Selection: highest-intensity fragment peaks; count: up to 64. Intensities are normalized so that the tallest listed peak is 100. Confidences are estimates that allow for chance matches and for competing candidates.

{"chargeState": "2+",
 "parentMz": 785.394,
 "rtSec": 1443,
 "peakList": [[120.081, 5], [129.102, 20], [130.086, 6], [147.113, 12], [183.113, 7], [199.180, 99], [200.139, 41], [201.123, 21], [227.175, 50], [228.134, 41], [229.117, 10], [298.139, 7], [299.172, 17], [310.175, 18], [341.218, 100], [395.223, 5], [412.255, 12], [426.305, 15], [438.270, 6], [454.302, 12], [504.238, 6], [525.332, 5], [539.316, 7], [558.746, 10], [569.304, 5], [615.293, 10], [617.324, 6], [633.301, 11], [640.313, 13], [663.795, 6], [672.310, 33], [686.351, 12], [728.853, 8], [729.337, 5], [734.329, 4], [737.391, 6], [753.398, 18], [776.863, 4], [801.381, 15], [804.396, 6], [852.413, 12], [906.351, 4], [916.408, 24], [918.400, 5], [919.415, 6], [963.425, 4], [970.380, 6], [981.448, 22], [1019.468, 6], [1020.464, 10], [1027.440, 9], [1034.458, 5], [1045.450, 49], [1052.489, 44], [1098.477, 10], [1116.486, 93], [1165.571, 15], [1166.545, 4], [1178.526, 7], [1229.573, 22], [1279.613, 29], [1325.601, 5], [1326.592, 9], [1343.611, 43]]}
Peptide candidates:
  LINLAEDDM(+15.99)TKYK, probability 0.99
Modified residues: oxidation on M9; Elemental formula: C68H112N16O24S; Monoisotopic mass: 1568.7756 Da; Observed mass: 1568.773 Da; Order taken from the database: none
Peak identities: {"y1-H2O": 129.102, "y1-NH3": 130.086, "y1": 147.113, "a2": 199.180, "int IN-CO": 200.139, "b2": 227.175, "int IN": 228.134, "int NLA": 299.172, "y2": 310.175, "b3": 341.218, "int INLA": 412.255, "a4": 426.305, "y3": 438.270, "b4": 454.302, "y4": 539.316, "y9^2": 558.746, "y10^2": 615.293, "y11-CH4SO^2": 640.313, "y11-NH3^2": 663.795, "y11^2": 672.310, "y5": 686.351, "y12^2": 728.853, "precursor-CH4SO^2": 753.398, "y6": 801.381, "y7-CH4SO": 852.413, "y7": 916.408, "y8-CH4SO": 981.448, "y8-H2O": 1027.440, "y8": 1045.450, "y9-CH4SO": 1052.489, "y9-H2O": 1098.477, "y9": 1116.486, "y10-CH4SO": 1165.571, "y10": 1229.573, "y11-CH4SO": 1279.613, "y11-H2O": 1325.601, "y11-NH3": 1326.592, "y11": 1343.611}

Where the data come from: Proteins were subjected to digestion with trypsin. MS/MS fragmentation: HCD.